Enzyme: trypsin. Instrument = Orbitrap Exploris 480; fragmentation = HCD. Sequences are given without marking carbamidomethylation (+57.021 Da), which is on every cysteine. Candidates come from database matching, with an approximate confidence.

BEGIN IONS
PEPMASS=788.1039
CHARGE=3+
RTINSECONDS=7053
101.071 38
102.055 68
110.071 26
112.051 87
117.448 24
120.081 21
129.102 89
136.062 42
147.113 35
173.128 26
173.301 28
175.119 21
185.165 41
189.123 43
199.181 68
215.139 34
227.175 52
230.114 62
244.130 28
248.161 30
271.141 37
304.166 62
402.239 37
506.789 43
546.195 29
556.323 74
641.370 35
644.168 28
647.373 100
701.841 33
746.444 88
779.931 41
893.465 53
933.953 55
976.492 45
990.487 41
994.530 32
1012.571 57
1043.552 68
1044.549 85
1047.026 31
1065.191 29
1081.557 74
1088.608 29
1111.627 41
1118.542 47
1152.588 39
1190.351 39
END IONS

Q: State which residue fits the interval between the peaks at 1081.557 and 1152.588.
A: It works out to 71.031, which fits alanine (A) (residue mass 71.037).

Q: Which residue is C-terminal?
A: It is lysine (K).

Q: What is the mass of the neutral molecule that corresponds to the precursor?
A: 2361.290 Da, calculated as (m/z − 1.00728) × 3.

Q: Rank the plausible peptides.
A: LLSAEKLQEVVASTM[Oxidation]VGGATLTK
Confidence in the match: secure, 99%

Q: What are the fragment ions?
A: 647.37 -> y7, 129.10 -> y1-H2O, 746.44 -> y8, 556.32 -> b10++, 1081.56 -> y11, 102.06 -> Imm-E, 199.18 -> a2, 230.11 -> internal GAT, 1012.57 -> b9, 893.47 -> y9, 227.18 -> b2, 506.79 -> b9++, 1111.63 -> b10, 1152.59 -> y12, 101.07 -> Imm-Q, 641.37 -> b12++, 147.11 -> y1, 994.53 -> y10, 248.16 -> y2